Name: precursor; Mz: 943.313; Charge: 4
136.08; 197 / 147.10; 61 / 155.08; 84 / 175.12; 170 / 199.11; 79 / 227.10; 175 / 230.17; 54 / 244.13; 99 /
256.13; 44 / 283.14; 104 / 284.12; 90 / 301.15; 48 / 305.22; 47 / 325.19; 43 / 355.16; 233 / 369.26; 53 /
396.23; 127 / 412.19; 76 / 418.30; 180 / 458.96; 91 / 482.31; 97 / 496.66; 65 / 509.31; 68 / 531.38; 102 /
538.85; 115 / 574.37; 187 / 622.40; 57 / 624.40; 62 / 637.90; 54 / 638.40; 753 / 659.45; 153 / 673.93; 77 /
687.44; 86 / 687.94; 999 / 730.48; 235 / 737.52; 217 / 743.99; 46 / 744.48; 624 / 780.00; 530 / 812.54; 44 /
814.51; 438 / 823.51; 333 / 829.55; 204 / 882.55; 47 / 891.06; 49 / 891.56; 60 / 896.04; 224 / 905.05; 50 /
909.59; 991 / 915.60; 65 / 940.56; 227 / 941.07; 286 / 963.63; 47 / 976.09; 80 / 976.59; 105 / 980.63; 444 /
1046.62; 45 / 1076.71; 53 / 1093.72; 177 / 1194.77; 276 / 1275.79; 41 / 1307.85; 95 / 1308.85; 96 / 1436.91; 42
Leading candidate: [+304.2071]-K[+304.2071]PEIAQVIASYAATGPEQLTLAPGQLILIR
Match confidence: firm, 99%
PTMs: a TMTpro tag on the N-terminus and a TMTpro tag on K1 | Formula: C160[13C]14H291N39[15N]4O48 | Explained intensity: 83% | Backbone bonds with an ion: 19 of 29 | Organism: Mus musculus | Residues whose order the peaks leave open: P2-E3, T14-Q18, G24-I29
Interpreted peaks:
b7++: 687.94
y8: 909.59
b6++: 638.40
b8++: 744.48
b9++: 780.00
y9: 980.63
b10-H2O++: 814.51
b10++: 823.51
b12++ M+1: 941.07
y11: 1194.77
int PEQ: 355.16
b12++: 940.56
b11-H2O++: 896.04
b1: 737.52
immonium Y: 136.08
b5++: 574.37
y10: 1093.72
int PE: 227.10
y1: 175.12
int PGQL: 396.23
b4++: 538.85
b13++ M+1: 976.59
int PGQ: 283.14
int AAT: 244.13
b3++: 482.31
y12 M+1: 1308.85
y12: 1307.85
int GPE: 284.12
int GP: 155.08
b13++: 976.09
int PE-CO: 199.11
int GPEQ: 412.19
int PGQLI: 509.31
b1++: 369.26
b4: 1076.71
b11++: 905.05
int AATG: 301.15
whole tag: 305.22
b3: 963.63
int TGP: 256.13
y7: 812.54
b6: 1275.79

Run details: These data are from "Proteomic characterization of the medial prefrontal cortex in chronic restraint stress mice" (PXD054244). Source organism: Mus musculus. Sample details: material: medial prefrontal cortex. The proteins were cleaved with trypsin. Mass spectrometer: Orbitrap Fusion Lumos.